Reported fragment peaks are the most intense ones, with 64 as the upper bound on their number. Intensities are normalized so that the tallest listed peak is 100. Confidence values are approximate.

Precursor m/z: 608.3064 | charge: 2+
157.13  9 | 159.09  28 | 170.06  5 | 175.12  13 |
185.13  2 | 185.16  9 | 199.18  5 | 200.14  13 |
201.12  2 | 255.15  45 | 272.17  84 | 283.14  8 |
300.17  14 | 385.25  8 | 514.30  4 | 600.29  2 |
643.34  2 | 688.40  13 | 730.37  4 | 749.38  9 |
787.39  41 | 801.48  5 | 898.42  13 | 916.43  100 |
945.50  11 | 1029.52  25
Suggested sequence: WLQ(+0.98)GSQ(+0.98)ELPR (0.99)
Mods: deamidation on Q3 and deamidation on Q6
Formula: C54H82N14O18
Cleavages seen: 9 of 9
Ions assigned: 159.09 Imm-W, 175.12 y1, 272.17 y2, 300.17 b2, 385.25 y3, 514.30 y4, 643.34 y5, 730.37 y6, 787.39 y7, 898.42 y8-18, 916.43 y8, 1029.52 y9

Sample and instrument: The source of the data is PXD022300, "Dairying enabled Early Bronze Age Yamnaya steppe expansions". Source organism: Homo sapiens. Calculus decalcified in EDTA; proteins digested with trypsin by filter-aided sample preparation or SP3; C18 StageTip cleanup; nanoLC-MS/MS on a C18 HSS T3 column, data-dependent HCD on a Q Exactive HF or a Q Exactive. Recorded for this sample: material: dental calculus (ancient). Digestion was done with trypsin. Recorded on Q Exactive HF.